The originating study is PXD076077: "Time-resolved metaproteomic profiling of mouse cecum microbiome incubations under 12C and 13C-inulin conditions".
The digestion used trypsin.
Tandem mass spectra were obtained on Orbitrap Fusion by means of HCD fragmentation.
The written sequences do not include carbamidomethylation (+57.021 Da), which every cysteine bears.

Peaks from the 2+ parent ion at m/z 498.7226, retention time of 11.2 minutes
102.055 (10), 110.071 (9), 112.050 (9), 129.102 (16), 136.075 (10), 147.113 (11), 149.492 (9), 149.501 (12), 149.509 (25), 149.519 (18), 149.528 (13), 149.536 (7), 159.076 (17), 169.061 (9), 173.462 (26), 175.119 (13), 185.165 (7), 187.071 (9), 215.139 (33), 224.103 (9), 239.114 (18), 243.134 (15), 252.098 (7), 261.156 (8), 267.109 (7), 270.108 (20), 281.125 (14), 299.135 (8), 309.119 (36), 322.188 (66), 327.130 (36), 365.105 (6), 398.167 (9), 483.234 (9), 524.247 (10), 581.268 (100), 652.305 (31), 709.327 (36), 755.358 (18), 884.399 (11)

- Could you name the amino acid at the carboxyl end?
  Arginine, R.

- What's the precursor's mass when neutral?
  It comes to 995.431 Da, via (m/z − 1.00728) × 2.

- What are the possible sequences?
  EGTGAGSDFR (99%)

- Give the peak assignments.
  102.055: a1; 159.076: a2; 169.061: b2-H2O; 175.119: y1; 187.071: b2; 270.108: b3-H2O; 322.188: y2; 327.130: b4-H2O; 398.167: b5-H2O; 524.247: y4; 581.268: y5; 652.305: y6; 709.327: y7

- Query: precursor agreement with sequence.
  The mass error is -0.2 ppm, as the calculated m/z is 498.7227.

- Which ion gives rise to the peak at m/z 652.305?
  The peak at m/z 652.305 is assigned to y6, which represents the last 6 residues (AGSDFR), charge 1+.

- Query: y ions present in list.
  y1, y2, y4, y5, y6 and y7.